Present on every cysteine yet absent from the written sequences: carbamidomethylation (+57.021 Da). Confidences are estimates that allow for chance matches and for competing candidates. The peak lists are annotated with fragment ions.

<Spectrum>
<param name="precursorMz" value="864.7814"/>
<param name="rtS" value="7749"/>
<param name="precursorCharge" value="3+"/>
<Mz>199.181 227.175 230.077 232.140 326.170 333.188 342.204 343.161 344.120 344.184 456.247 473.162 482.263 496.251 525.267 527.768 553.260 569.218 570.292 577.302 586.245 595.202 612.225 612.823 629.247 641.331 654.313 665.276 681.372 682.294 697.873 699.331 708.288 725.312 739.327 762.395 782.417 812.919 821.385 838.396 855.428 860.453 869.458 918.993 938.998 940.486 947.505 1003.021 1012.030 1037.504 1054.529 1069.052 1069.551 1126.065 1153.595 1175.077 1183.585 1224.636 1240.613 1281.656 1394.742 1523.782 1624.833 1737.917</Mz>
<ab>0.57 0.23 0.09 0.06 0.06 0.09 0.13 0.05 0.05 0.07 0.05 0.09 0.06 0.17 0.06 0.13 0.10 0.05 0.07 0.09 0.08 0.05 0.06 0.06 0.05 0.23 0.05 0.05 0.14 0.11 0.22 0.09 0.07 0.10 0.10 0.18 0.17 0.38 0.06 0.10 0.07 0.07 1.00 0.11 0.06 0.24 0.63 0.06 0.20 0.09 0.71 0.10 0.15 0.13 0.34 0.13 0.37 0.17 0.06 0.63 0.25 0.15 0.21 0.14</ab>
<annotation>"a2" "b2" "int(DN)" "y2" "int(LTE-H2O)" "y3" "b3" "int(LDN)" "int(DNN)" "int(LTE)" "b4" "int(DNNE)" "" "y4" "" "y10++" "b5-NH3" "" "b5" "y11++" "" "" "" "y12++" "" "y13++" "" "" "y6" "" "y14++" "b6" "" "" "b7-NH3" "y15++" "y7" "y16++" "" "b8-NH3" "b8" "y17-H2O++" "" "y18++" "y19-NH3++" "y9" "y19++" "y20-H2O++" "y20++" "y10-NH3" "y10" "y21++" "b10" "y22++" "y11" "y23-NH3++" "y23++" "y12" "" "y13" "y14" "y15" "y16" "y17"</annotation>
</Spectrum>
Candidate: ILDNNEGVLTELGAVNASTGKYTGR (99%)
Chemical formula: C110H182N32O40
Calculated monoisotopic mass: 2591.3191 Da
Precursor error: +1.3 ppm
Cleavages seen: 20 of 24
Measured neutral mass: 2591.322 Da

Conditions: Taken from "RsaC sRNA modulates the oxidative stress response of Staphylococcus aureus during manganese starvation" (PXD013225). The sample derives from Staphylococcus aureus. Sample conditions: material: cytoplasmic proteins; method: label-free nanoLC-MS/MS. The proteins were cleaved with trypsin.